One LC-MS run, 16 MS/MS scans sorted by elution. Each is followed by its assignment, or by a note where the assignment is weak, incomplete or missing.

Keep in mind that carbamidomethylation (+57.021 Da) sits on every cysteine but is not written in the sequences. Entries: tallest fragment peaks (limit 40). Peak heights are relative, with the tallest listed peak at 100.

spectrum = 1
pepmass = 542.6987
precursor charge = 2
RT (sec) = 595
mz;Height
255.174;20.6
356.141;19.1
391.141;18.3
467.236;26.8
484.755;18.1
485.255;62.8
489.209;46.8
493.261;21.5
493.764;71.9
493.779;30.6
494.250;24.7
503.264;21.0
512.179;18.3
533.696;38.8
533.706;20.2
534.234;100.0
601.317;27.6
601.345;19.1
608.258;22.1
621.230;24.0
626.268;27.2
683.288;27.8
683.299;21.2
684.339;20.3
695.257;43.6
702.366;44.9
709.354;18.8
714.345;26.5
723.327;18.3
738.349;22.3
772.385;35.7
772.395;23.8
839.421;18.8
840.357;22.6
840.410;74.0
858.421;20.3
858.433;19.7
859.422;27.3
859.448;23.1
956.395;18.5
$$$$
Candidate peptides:
1) GTY[+79.9663]GHVY[+79.9663]K (moderate)
2) GT[+79.9663]YGHVY[+79.9663]K (very weak)
These differ only in where the modification sits.
Annotation, taking the likeliest candidate:
489.209,y3
533.696,precursor-H2O²⁺
608.258,y4-H2O
626.268,y4
683.288,y5
695.257,b6

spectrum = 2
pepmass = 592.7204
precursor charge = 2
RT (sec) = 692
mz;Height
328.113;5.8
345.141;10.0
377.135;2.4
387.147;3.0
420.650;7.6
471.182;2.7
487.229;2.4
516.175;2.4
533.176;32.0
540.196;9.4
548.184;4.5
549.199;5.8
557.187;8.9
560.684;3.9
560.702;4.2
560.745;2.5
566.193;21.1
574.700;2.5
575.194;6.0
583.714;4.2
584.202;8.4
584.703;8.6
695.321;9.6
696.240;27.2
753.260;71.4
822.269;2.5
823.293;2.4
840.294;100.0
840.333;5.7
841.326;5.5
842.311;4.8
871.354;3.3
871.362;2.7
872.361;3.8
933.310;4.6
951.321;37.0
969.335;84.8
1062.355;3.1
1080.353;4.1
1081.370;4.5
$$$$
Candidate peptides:
1) SQESGYY[+79.9663]DR (very strong)
PTMs: phosphorylation on Y7
Precursor error: +6.7 ppm
Order not fixed by the main ion series: Y7-R9
Annotation:
328.113,b3-NH3
345.141,b3
377.135,y5²⁺
420.650,y6²⁺
471.182,b5-H2O
533.176,y3
540.196,y8-H2O²⁺
549.199,y8²⁺
583.714,precursor-H2O²⁺
584.202,precursor-NH3²⁺
584.703,precursor-NH3²⁺ M+1
696.240,y4
753.260,y5
840.294,y6
951.321,y7-H2O
969.335,y7

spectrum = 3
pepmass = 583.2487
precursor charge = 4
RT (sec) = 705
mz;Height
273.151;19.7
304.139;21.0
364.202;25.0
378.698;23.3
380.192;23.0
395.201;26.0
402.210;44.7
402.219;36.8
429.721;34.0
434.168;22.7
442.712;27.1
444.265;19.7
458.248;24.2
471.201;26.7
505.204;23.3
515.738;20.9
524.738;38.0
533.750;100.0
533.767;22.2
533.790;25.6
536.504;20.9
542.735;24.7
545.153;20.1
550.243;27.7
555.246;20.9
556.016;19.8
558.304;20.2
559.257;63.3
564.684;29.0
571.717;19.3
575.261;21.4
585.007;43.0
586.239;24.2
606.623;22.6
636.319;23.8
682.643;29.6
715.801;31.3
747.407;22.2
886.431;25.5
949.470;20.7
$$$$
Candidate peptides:
1) QQPMIY[+79.9663]ICGECHTENEIK (weak)
Annotation:
515.738,y8²⁺

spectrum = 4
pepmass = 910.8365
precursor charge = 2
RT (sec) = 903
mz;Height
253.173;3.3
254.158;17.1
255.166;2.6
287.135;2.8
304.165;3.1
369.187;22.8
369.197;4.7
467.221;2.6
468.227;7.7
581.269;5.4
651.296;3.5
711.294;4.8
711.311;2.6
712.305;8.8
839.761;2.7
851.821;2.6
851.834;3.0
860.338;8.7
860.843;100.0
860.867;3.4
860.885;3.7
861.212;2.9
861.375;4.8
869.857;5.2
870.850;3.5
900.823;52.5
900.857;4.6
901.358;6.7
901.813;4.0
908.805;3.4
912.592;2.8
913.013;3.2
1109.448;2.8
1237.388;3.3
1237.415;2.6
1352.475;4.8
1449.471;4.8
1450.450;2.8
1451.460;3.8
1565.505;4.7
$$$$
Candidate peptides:
1) MTQS[+79.9663]PSSM[+15.9949]YAS[+79.9663]LGER (weak)
Annotation:
287.135,y2-NH3
304.165,y2
712.305,y6
901.813,precursor-H2O²⁺
1109.448,y9

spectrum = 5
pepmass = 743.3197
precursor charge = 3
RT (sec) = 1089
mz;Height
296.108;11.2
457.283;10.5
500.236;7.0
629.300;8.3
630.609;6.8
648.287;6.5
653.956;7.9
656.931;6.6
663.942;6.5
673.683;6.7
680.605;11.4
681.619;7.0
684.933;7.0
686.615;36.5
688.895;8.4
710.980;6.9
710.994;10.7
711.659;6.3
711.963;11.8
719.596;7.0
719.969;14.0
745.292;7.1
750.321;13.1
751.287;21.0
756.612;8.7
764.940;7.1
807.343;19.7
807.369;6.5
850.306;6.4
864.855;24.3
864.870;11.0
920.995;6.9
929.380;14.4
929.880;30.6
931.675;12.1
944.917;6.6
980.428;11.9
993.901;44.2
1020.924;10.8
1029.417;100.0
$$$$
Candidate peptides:
1) AVAEEDNGSIGEETDSS[+79.9663]PGRK (moderate)
2) AVAEEDNGSIGEETDS[+79.9663]SPGRK (very weak)
3) AVAEEDNGSIGEET[+79.9663]DSSPGRK (very weak)
These differ only in where the modification sits.
Annotation, taking the likeliest candidate:
457.283,y4
500.236,b5
629.300,y12-H3PO4²⁺
686.615,y19³⁺
750.321,y14²⁺
807.343,y15²⁺
864.855,y16²⁺
929.380,y17²⁺
929.880,y17²⁺ M+1
944.917,y18-H3PO4²⁺
980.428,y19-H3PO4²⁺
993.901,y18²⁺
1029.417,y19²⁺

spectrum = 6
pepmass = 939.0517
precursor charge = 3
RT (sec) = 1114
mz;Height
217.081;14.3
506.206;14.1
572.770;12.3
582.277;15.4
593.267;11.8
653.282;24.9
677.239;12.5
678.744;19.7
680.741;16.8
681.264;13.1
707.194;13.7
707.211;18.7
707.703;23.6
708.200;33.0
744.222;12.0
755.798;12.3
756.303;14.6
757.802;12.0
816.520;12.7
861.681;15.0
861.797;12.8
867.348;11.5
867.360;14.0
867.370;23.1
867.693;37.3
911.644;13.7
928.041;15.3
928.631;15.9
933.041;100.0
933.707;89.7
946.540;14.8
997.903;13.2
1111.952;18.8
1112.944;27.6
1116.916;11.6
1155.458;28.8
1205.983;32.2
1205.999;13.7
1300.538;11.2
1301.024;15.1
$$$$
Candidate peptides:
1) SETSTSDNTETY[+79.9663]QENTSSSGHPTFK (very weak)
2) SETSTSDNTETYQENTSSS[+79.9663]GHPTFK (very weak)
3) SETSTSDNTETYQENTSSSGHPT[+79.9663]FK (very weak)
4) SETSTSDNTETYQENTSS[+79.9663]SGHPTFK (very weak)
These differ only in where the modification sits.
Annotation, taking the likeliest candidate:
217.081,b2
506.206,b5
572.770,y11-H2O²⁺
933.041,precursor-H2O³⁺
1111.952,y19²⁺
1155.458,y20²⁺
1205.983,y21²⁺

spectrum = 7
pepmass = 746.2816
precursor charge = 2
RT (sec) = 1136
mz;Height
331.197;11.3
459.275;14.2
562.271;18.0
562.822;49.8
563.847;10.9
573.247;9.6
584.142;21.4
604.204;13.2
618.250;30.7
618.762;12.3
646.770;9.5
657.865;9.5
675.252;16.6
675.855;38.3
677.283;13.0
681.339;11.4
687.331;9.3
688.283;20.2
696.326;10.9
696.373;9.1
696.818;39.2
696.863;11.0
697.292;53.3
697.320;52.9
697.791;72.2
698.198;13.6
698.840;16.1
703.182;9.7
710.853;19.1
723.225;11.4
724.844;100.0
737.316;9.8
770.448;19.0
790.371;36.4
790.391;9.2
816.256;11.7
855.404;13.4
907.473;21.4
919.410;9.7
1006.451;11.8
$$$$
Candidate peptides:
1) TGS[+79.9663]CSELDACPSK (strong)
2) TGSCS[+79.9663]ELDACPSK (very weak)
These differ only in where the modification sits.
PTMs: phosphorylation on S3
Precursor error: +4.5 ppm
Order not fixed by the main ion series: T1-C4, A9-C10, P11-K13
Annotation, taking the likeliest candidate:
331.197,y3
562.271,y5
604.204,b6-H3PO4
618.250,y11-H3PO4²⁺
646.770,y12-H3PO4²⁺
677.283,y6
697.292,precursor-H3PO4²⁺
697.791,precursor-H3PO4²⁺ M+1
790.371,y7
919.410,y8
1006.451,y9

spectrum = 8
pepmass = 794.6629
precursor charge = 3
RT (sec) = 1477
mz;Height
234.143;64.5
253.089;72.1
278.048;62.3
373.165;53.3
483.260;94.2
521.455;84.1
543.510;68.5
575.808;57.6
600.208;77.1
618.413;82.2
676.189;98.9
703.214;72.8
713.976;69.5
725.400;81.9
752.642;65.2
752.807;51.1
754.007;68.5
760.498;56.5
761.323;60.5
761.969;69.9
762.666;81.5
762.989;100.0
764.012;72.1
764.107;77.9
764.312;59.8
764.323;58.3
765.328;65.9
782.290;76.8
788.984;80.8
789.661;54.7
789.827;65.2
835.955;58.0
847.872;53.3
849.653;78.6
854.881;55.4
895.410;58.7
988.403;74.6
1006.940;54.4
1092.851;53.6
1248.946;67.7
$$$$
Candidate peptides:
1) DKEEEEEVAGGDCIGSTVY[+79.9663]SK (weak)
2) DKEEEEEVAGGDCIGS[+79.9663]TVYSK (very weak)
These differ only in where the modification sits.
Annotation, taking the likeliest candidate:
234.143,y2
373.165,b3
764.323,y6
788.984,precursor-NH3³⁺
988.403,b8

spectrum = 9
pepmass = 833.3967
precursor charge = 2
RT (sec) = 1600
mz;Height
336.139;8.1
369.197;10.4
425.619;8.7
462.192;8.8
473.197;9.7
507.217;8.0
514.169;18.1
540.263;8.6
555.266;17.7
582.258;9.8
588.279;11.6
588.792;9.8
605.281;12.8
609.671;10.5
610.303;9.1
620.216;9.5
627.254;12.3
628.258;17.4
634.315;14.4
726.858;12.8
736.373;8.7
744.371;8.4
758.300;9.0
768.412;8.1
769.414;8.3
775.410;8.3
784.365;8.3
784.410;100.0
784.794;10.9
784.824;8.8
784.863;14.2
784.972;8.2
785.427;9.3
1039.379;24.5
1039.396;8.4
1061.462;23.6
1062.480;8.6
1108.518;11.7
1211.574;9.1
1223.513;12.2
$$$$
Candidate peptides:
1) IEDVTPIPSDS[+79.9663]TRR (very weak)
2) IEDVTPIPS[+79.9663]DSTRR (very weak)
3) IEDVTPIPSDST[+79.9663]RR (very weak)
These differ only in where the modification sits.
Annotation, taking the likeliest candidate:
540.263,b5-H2O
605.281,y10²⁺
768.412,b7
784.410,precursor-H3PO4²⁺
1108.518,y9

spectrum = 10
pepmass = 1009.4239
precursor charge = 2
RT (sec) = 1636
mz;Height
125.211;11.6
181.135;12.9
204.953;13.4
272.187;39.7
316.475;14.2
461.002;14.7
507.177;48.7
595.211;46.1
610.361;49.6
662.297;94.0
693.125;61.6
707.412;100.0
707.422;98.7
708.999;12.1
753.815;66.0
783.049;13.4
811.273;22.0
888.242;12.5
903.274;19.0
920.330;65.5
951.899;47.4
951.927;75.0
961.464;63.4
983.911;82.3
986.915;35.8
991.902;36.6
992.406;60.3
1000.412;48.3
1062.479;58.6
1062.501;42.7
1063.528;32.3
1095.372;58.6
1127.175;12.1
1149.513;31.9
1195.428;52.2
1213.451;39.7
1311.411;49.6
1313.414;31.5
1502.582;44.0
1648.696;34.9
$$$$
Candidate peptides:
1) EDFDSTSSSSST[+79.9663]PPLQPR (weak)
2) EDFDSTSSSSS[+79.9663]TPPLQPR (very weak)
3) EDFDSTSSSS[+79.9663]STPPLQPR (very weak)
These differ only in where the modification sits.
Annotation, taking the likeliest candidate:
507.177,b4
610.361,y5
662.297,y12²⁺
707.422,y6
1000.412,precursor-H2O²⁺
1062.501,y9
1149.513,y10
1213.451,b12-H3PO4
1311.411,b12
1648.696,b16-H3PO4

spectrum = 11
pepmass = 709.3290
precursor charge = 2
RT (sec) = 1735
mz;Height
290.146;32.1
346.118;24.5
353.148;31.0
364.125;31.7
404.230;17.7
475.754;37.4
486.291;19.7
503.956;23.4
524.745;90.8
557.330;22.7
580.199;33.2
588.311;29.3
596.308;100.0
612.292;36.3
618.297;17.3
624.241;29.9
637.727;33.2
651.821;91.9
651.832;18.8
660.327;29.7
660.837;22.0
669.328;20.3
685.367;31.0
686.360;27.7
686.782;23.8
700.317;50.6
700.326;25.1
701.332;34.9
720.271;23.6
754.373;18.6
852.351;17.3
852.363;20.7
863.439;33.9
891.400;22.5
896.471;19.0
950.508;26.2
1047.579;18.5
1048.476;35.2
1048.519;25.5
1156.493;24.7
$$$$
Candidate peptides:
1) QGPSPVS[+79.9663]PNALDR (very strong)
PTMs: phosphorylation on S7
Precursor error: +2.5 ppm
Order not fixed by the main ion series: Q1-S4, P5-V6, N9-L11, D12-R13
Annotation:
290.146,y2
346.118,int. PVS[+79.9663]-H2O
353.148,b4-NH3
364.125,int. PVS[+79.9663]
475.754,y9-H3PO4²⁺
524.745,y9²⁺
588.311,y5
596.308,y12-H3PO4²⁺
685.367,y6
700.326,precursor-H2O²⁺
852.363,y7
950.508,y9-H3PO4
1048.476,y9

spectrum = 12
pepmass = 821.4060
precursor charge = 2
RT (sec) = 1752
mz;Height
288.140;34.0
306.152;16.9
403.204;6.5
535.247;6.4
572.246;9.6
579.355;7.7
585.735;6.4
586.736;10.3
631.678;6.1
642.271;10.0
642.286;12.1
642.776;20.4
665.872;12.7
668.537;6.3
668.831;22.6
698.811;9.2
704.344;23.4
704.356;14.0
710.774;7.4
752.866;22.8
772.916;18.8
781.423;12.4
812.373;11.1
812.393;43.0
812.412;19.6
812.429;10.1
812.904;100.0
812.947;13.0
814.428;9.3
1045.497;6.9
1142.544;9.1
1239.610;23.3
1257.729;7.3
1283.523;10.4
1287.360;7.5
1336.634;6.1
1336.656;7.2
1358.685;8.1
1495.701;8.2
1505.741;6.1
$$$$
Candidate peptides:
1) HPAPPPSNY[+79.9663]EILVK (very strong)
PTMs: phosphorylation on Y9
Precursor error: +0.7 ppm
Order not fixed by the main ion series: S7-E10
Annotation:
288.140,b3-H2O
306.152,b3
403.204,b4
585.735,b10²⁺
642.271,b11²⁺
668.831,y11²⁺
698.811,b12²⁺
704.344,y12²⁺
752.866,y13²⁺
812.393,precursor-H2O²⁺
812.904,precursor-NH3²⁺
1045.497,y8
1142.544,y9
1239.610,y10
1283.523,b11
1336.656,y11
1495.701,b13

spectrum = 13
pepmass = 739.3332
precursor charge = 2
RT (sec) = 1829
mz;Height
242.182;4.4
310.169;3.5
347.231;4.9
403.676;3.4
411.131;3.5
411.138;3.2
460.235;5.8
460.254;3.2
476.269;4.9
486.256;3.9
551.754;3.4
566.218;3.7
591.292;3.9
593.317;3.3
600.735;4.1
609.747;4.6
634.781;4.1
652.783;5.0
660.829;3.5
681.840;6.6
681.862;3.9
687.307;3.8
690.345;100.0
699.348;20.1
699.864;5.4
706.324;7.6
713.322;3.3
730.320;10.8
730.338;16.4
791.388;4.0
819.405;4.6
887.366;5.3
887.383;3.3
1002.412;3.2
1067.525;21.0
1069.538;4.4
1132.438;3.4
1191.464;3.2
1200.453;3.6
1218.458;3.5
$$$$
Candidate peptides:
1) S[+79.9663]RSFTLDDESLK (weak)
2) SRS[+79.9663]FTLDDESLK (weak)
These differ only in where the modification sits.
Annotation, taking the likeliest candidate:
347.231,y3
411.138,b3
460.235,b4-H3PO4
476.269,y4
566.218,b9²⁺
591.292,y5
600.735,b10-H2O²⁺
609.747,b10²⁺
690.345,precursor-H3PO4²⁺
706.324,y6
730.320,precursor-H2O²⁺
819.405,y7
887.366,b7
1002.412,b8
1067.525,y9
1200.453,b10-H2O
1218.458,b10

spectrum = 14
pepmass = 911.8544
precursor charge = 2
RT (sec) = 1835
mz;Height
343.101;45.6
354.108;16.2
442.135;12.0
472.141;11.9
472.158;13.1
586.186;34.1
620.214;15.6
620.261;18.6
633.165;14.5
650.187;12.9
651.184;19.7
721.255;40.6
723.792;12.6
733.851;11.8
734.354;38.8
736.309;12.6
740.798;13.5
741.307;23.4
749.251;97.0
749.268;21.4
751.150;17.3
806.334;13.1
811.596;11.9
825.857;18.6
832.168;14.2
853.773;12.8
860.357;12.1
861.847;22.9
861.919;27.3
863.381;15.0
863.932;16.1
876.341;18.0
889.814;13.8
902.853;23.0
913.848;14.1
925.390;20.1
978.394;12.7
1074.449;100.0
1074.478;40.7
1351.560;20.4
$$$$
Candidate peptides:
1) VY[+79.9663]ENYPTY[+79.9663]DLTER (strong)
PTMs: phosphorylation on Y2 and phosphorylation on Y8
Precursor error: +2.3 ppm
Order not fixed by the main ion series: V1-Y2, P6-T7, Y8-R13
Annotation:
343.101,b2
442.135,int. PTY[+79.9663]
472.141,b3
586.186,b4
721.255,a5
740.798,y11²⁺
749.251,b5
876.341,y6
902.853,precursor-H2O²⁺
1074.449,y8
1351.560,y10

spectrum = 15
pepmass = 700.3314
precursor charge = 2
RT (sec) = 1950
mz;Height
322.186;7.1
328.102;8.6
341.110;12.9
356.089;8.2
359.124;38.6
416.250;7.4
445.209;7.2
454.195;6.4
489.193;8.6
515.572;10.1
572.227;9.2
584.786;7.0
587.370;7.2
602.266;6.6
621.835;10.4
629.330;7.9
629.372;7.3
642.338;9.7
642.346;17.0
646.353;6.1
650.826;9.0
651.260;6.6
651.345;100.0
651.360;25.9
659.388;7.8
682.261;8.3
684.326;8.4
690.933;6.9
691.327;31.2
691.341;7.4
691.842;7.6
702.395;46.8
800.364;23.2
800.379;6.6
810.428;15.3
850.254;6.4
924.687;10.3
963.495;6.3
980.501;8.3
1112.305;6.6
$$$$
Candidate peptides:
1) ENDIKPLTS[+79.9663]FR (strong)
2) ENDIKPLT[+79.9663]SFR (very weak)
These differ only in where the modification sits.
PTMs: phosphorylation on S9
Precursor error: -4.4 ppm
Order not fixed by the main ion series: E1-D3, I4-K5, P6-L7, F10-R11
Annotation, taking the likeliest candidate:
322.186,y2
341.110,b3-H2O
359.124,b3
454.195,b4-H2O
489.193,y3
572.227,y4-H2O
651.345,precursor-H3PO4²⁺
691.327,precursor-H2O²⁺
702.395,y6-H3PO4
800.364,y6
810.428,b7
980.501,b9-H3PO4

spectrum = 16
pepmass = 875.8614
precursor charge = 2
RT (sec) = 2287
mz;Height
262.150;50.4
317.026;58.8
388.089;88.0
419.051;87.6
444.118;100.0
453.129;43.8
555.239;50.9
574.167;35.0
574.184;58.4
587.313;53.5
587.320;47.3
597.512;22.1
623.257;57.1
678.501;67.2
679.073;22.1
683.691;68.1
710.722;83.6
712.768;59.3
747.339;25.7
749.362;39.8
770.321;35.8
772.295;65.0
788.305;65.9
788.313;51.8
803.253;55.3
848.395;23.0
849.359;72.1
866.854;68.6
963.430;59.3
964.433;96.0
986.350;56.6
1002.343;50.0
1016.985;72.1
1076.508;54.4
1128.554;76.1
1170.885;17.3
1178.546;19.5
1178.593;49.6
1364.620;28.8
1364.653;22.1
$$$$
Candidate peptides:
1) GSY[+79.9663]WTIDTCPDISR (strong)
PTMs: phosphorylation on Y3
Precursor error: +0.7 ppm
Order not fixed by the main ion series: G1-Y3, P10-I12, S13-R14
Annotation:
262.150,y2
388.089,b3
574.167,b4
587.313,y5
747.339,y6
788.305,b6
848.395,y7
866.854,precursor-H2O²⁺
963.430,y8
986.350,b8-H2O
1076.508,y9

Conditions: The sample originates from Homo sapiens. Protease used: trypsin.